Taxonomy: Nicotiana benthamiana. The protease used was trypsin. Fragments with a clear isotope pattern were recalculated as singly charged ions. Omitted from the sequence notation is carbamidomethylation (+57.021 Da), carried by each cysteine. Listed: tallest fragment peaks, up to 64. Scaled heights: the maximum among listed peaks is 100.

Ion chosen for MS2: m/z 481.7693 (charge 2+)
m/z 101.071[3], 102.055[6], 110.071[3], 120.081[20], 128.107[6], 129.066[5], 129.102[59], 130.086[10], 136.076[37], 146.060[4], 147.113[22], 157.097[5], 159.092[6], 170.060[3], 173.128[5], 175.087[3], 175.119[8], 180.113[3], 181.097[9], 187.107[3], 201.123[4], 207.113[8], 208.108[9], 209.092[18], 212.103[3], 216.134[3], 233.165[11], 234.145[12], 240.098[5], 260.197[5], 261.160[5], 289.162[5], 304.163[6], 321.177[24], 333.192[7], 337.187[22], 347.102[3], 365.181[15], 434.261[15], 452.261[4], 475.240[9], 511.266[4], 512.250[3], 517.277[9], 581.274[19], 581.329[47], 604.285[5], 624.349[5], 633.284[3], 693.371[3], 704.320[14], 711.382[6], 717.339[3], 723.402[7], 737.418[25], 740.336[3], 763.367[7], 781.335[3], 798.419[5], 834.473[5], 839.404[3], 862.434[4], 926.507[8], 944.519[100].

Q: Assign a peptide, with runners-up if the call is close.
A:
1. QPGVFLSSK, probability 99%

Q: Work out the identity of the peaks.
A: y1-H2O = 129.102, y5 = 581.329, y7 = 737.418, y3 = 321.177, y1 = 147.113, imm. F = 120.081, b2-NH3 = 209.092, y4 = 434.261, b4-NH3 = 365.181, y2 = 234.145, y1-NH3 = 130.086, b2-H2O = 208.108, b7-H2O = 711.382, GVF internal = 304.163, y8 = 834.473, b6-H2O = 624.349, b8-H2O = 798.419, b5-H2O = 511.266, b5-NH3 = 512.250, y2-H2O = 216.134, a1 = 101.071

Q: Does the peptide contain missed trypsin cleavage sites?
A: No.

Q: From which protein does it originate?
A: 40S ribosomal protein S11 (LOC104216457, A0A1U7VEL4, Nicotiana sylvestris), residues 12 to 20; the same sequence is also encoded elsewhere (other genes: 3).

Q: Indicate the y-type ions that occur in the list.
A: y1, y2, y3, y4, y5, y7 and y8.